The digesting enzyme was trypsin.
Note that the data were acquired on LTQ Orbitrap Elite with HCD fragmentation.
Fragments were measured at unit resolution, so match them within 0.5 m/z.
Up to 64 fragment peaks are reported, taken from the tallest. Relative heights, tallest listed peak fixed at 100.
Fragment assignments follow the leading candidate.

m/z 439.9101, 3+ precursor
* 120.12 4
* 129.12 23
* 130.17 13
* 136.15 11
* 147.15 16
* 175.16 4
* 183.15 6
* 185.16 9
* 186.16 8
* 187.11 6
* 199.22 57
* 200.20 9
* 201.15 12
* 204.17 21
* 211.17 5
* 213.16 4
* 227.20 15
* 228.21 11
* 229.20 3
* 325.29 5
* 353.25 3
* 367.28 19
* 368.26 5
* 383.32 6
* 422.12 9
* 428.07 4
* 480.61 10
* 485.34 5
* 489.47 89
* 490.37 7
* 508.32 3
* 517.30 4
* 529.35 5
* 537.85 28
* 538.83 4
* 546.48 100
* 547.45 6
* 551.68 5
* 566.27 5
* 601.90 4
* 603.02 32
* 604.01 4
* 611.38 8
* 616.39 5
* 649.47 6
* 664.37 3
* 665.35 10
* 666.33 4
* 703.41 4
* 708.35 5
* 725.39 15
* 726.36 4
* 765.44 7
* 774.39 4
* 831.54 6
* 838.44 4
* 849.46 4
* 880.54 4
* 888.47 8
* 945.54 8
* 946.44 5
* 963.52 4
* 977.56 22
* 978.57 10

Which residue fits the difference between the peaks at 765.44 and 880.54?
Gap: 115.10 | Match: aspartate (D) | Residue mass: 115.03

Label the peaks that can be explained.
ion	m/z
y1	147.15
y2	204.17
y3	367.28
y6	765.44
y6++	383.32
y7	880.54
y8	977.56
y8++	489.47
y9++	546.48
y10++	603.02
b2	227.20
y1-H2O	129.12
a2	199.22
immonium Y	136.15
y3 13C	368.26
y8 13C	978.57

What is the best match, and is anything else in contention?
IINPDRLEYGK [secure]

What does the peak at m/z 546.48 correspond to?
m/z 546.48 is assigned as y9++, that is, the last 9 residues (NPDRLEYGK), charge 2+.